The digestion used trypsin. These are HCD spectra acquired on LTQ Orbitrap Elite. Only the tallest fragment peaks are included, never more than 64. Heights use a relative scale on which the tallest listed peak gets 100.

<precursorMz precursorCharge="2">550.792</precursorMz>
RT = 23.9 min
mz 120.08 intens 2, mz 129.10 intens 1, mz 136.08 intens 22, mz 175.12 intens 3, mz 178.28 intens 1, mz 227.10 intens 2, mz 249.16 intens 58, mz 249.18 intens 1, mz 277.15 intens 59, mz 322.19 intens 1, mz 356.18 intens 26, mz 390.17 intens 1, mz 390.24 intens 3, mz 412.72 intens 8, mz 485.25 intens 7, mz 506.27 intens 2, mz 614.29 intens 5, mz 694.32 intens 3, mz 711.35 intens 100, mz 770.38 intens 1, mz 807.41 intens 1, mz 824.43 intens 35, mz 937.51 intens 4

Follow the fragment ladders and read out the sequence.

Since the precursor at m/z 550.792 has charge 2+, its neutral mass is 1099.569 Da.

Start at 19.018 (water plus a proton) and follow the y series from the C-terminus:
y1 175.12: +156.10 = R
y2 322.19: +147.07 = F
y3 485.25: +163.06 = Y
y4 614.29: +129.04 = E
y5 711.35: +97.06 = P
y6 824.43: +113.08 = L/I
y7 937.51: +113.08 = L/I
Interval from the last y ion to the full peptide (MH+): 163.07 = Y

For the b series, read from the N-terminus and start from a proton (1.007):
b2 277.15: +276.14 = a gap that fits L/I + Y (order open)
b3 390.24: +113.09 = L/I

The peptide matched here is YLLPEYFR; its mass is calculated as 1099.570 Da. Note that the steps do not separate L from I.

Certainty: 0.99
Fragment annotation:
m/z 120.08: imm(F)
m/z 136.08: imm(Y)
m/z 175.12: y1
m/z 227.10: int(PE)
m/z 249.16: a2
m/z 277.15: b2
m/z 322.19: y2
m/z 356.18: y5 2+
m/z 390.17: int(PEY)
m/z 390.24: b3
m/z 412.72: y6 2+
m/z 485.25: y3
m/z 614.29: y4
m/z 694.32: y5-NH3
m/z 711.35: y5
m/z 807.41: y6-NH3
m/z 824.43: y6
m/z 937.51: y7